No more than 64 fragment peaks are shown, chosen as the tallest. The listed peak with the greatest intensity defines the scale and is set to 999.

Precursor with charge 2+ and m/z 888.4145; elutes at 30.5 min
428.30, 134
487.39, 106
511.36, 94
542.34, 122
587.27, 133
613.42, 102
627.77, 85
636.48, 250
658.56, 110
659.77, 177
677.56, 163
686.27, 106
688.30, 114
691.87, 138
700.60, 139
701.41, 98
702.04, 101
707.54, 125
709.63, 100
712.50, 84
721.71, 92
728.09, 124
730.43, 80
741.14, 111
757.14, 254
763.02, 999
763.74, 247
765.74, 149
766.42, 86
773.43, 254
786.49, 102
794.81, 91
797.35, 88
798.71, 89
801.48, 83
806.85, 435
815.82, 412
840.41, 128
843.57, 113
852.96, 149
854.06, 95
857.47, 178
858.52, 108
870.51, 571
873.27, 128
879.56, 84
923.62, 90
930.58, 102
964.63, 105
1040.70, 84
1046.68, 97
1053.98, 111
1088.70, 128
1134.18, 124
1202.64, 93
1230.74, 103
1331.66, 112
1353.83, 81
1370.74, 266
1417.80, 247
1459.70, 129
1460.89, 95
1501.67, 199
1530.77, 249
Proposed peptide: VMKPQDSGSSANEQAVQ
ID confidence: 0.99
PTMs: none | Formula: C71H118N22O29S | Error: -0.6 ppm | Intensity explained: 23% | Cleavages seen: 11 of 16 | Source protein: Elongin-B (ELOB, Q15370) | Taxon: Homo sapiens | Observed mass: 1774.814 Da | Peptide ends: one end was not made by the enzyme
Interpreted peaks: a(4)+ or y(4)-NH3+ at 428.30, y(6)+ at 688.30, y(15)++ at 773.43, b(7)+ at 786.49, b(16)++ at 815.82, b(8)+ at 843.57, precursor-H2O++ at 879.56, b(9)+ at 930.58, b(11)+ at 1088.70, b(12)+ at 1202.64, b(13)+ at 1331.66, y(14)+ at 1417.80, b(14)+ at 1459.70, b(14)+ isotope at 1460.89, b(15)+ at 1530.77

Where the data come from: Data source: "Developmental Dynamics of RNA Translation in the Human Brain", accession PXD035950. Source species: Homo sapiens. The sample: material: neurons. The digestion used trypsin. Acquisition details: instrument LTQ Orbitrap Velos, fragmentation CID. Low-resolution MS/MS; allow 0.5 m/z on fragment masses.